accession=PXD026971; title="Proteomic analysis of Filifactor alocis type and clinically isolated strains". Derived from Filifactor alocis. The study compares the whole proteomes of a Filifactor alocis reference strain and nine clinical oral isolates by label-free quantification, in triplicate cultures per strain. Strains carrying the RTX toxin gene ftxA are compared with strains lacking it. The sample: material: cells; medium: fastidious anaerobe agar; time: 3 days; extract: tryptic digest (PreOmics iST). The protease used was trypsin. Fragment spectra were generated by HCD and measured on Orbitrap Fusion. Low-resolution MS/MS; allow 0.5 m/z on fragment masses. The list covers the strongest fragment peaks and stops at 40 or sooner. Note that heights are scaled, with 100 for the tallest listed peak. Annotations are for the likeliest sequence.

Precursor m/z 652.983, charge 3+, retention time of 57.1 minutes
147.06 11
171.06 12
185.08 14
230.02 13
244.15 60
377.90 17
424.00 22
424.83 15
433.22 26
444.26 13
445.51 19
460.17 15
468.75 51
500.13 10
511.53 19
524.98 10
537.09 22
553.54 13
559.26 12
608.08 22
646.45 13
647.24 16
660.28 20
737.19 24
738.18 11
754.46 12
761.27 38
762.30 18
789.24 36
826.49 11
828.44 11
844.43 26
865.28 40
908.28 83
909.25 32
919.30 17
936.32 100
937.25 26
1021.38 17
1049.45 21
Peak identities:
m/z 147.06: y(1)
m/z 230.02: b(2)
m/z 244.15: y(2)
m/z 424.00: b(4)
m/z 433.22: b(8)^2+
m/z 444.26: y(4)
m/z 468.75: b(9)^2+
m/z 511.53: y(9)^2+
m/z 537.09: b(5)
m/z 559.26: y(5)
m/z 608.08: b(6)
m/z 647.24: prec-18^3+
m/z 660.28: y(6)
m/z 737.19: b(7)
m/z 738.18: b(7) isotope
m/z 761.27: y(7)
m/z 762.30: y(7) isotope
m/z 865.28: b(8)
m/z 908.28: y(8)
m/z 909.25: y(8) isotope
m/z 919.30: b(9)-17
m/z 936.32: b(9)
m/z 937.25: b(9) isotope
m/z 1021.38: y(9)
m/z 1049.45: b(10)
Assignment: DNGHIAEQAIM(ox)TTDTVPK
Estimated confidence: near certain
Elemental formula: C81H133N23O31S
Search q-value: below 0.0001
Neutral mass: 1955.927 Da
Order taken from the database: D1-N2, G3-H4, T15-V16